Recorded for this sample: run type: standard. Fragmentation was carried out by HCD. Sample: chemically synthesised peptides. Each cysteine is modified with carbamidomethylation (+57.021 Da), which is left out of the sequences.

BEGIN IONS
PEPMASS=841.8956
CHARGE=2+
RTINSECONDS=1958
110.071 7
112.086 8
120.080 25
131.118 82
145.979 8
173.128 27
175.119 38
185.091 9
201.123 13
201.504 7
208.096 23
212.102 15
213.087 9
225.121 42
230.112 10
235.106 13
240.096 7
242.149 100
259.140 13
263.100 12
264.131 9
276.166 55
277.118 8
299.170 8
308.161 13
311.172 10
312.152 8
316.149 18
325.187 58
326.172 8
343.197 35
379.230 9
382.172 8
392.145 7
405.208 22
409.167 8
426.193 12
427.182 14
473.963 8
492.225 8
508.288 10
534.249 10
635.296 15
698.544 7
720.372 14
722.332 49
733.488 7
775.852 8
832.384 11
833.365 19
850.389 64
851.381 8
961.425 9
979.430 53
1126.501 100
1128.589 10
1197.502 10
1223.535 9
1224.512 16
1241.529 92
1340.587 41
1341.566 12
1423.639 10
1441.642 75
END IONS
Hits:
1. LQTVDFEQSTEETR (0.99)
Modifications: none
Elemental formula: C70H111N19O29
Theoretical neutral mass: 1681.7795 Da
Mass error: -1.7 ppm
Observed mass: 1681.777 Da
Order not fixed by the main ion series: L1-Q2
Marked peaks: 112.086 [R-NH3 immonium]; 120.080 [F immonium]; 173.128 [TV-CO internal]; 175.119 [y1]; 201.123 [TV internal]; 212.102 [QT-H2O internal]; 225.121 [b2-NH3]; 230.112 [QT internal]; 235.106 [DF-CO internal]; 242.149 [b2]; 259.140 [y2-NH3]; 263.100 [DF internal]; 276.166 [y2]; 277.118 [FE internal]; 316.149 [TVD internal]; 325.187 [b3-H2O]; 326.172 [b3-NH3]; 343.197 [b3]; 392.145 [DFE internal]; 405.208 [y3]; 534.249 [y4]; 635.296 [y5]; 722.332 [y6]; 832.384 [y7-H2O]; 833.365 [y7-NH3]; 850.389 [y7]; 961.425 [y8-H2O]; 979.430 [y8]; 1126.501 [y9]; 1241.529 [y10]; 1340.587 [y11]; 1423.639 [y12-H2O]; 1441.642 [y12]